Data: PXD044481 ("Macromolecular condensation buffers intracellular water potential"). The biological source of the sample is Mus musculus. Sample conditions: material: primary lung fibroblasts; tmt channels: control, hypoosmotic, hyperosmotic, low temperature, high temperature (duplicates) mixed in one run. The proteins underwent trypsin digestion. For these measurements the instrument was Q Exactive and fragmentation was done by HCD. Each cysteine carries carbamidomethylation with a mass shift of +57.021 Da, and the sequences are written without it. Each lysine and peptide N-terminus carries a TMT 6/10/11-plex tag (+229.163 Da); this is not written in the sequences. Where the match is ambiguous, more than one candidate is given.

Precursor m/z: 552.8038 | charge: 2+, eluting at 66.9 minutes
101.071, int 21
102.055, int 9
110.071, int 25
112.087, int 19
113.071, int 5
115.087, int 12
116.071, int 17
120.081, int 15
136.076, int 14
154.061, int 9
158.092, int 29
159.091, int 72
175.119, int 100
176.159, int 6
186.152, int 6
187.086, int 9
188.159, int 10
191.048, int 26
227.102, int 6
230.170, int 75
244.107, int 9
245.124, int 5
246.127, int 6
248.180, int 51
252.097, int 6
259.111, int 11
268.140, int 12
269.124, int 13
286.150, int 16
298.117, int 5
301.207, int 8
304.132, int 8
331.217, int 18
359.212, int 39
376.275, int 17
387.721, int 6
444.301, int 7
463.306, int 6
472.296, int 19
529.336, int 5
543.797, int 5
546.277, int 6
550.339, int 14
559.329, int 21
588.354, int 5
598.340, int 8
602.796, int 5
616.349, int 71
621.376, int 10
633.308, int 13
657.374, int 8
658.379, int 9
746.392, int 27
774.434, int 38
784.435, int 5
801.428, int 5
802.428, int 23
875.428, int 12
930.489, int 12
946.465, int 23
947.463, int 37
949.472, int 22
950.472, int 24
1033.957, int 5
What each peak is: 175.119 is y1 | 546.277 is y4 | 633.308 is y5 | 746.392 is y6 | 359.212 is b1 | 472.296 is b2 | 559.329 is b3 | 616.349 is b4 | 802.428 is b5 | 930.489 is b6 | 158.092 is y1-17 | 286.150 is y2-17 | 598.340 is b4-18 | 331.217 is a1 | 444.301 is a2 | 588.354 is a4 | 774.434 is a5 | 543.797 is precursor-18(2+) | 244.107 is int. GW | 101.071 is imm. Q | 102.055 is imm. E | 112.087 is imm. R-17 | 159.091 is imm. W | 230.170 is intact tag
Plausible peptides:
1. ELSGWQR	0.99
Modifications: only the fixed ones
Theoretical neutral mass: 1103.5926 Da
Error: +0.4 ppm
Matched intensity: 57%
Protein: Tight junction protein 2 (Tjp2, A0A3B2WCN9)
Location: 14-20
Taxon: Mus musculus
Order taken from the database: none